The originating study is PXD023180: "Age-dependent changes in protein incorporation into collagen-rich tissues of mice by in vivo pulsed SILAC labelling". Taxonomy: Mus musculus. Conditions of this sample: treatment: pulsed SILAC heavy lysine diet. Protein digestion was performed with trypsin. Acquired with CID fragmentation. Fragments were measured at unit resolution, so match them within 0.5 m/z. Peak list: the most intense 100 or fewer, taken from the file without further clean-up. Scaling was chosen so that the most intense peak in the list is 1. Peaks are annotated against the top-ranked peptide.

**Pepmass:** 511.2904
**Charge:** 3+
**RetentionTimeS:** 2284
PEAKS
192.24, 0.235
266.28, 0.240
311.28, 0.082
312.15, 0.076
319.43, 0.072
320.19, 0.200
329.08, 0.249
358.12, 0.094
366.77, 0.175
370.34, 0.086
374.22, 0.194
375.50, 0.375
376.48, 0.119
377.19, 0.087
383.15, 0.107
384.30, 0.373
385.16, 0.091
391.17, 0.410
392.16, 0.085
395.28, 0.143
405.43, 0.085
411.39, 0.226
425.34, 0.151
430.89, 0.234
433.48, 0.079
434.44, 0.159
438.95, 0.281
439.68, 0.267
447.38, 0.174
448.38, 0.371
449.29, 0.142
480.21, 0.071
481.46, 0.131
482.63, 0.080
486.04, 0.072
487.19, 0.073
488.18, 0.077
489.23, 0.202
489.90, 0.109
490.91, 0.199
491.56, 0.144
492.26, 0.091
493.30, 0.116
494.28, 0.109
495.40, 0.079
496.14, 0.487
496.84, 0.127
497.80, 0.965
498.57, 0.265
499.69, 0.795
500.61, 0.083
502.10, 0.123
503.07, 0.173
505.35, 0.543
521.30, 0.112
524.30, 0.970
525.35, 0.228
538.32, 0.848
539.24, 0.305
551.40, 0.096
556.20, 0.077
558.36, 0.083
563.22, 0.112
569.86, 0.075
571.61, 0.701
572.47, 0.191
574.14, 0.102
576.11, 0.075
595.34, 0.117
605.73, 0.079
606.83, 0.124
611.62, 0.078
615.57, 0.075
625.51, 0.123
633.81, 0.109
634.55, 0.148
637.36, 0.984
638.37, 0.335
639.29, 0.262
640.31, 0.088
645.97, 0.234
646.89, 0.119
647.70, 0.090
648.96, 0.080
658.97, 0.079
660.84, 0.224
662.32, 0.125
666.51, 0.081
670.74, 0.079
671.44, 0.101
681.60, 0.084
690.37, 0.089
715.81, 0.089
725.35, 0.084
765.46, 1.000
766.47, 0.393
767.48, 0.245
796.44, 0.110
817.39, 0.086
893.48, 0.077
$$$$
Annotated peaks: 192.24 b2, 266.28 y2, 319.43 y5 2+, 320.19 b3 or b6 2+, 383.15 y6 2+, 384.30 b7 2+, 391.17 b4, 392.16 b4 13C, 395.28 y3, 447.38 y7 2+, 448.38 b8 2+, 497.80 y8 2+, 524.30 y4, 525.35 y4 13C, 538.32 b5, 539.24 b5 13C, 571.61 y9 2+, 606.83 y10 2+, 633.81 b11 2+, 637.36 y5, 638.37 y5 13C, 670.74 y11 2+, 690.37 b12 2+, 765.46 y6, 766.47 y6 13C, 893.48 y7
Interpretation: GK[Label:13C(6)]QAFTQQIEELK[Label:13C(6)] (99%)
Mods: a heavy SILAC label on K2 and a heavy SILAC label on K13
Elemental formula: C55[13C]12H110N18O22
Calculated monoisotopic mass: 1530.8445 Da
Error: +3.2 ppm
Share of listed intensity explained: 46%
Backbone bonds with an ion: 11 of 12
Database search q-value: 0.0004
Measured neutral mass: 1530.849 Da